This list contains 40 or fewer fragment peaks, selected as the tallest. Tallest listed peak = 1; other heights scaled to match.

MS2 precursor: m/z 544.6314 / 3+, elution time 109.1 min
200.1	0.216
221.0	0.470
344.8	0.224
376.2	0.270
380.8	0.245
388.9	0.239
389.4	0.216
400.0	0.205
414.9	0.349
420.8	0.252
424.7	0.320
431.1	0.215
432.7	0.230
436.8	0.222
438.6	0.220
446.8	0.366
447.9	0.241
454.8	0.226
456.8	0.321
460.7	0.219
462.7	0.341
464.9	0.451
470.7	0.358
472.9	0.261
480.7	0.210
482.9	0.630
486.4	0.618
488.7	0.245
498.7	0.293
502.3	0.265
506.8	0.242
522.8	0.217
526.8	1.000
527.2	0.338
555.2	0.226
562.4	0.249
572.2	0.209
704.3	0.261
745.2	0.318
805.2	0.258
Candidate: LPYDPVKDFAPITR, 0.90
Formula: C77H118N18O21; Precursor error: +0.3 ppm; Intensity explained: 14%; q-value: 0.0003; Precursor neutral mass: 1630.872 Da
Fragment assignments: y3 = 389.4; b8²⁺ = 464.9; y4 = 486.4; y10²⁺ = 572.2; y6 = 704.3

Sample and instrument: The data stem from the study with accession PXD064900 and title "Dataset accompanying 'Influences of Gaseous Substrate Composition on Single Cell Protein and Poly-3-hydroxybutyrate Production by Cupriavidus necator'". The origin of the sample is Cupriavidus necator H16. Sample details: strain: H16 (ATCC 17699); material: cell pellet; medium: defined minimal medium DSM 55 modified. Proteolytic enzyme: trypsin. The peptides were measured on Orbitrap Fusion Lumos. The fragment scans are low resolution (about ±0.5 m/z).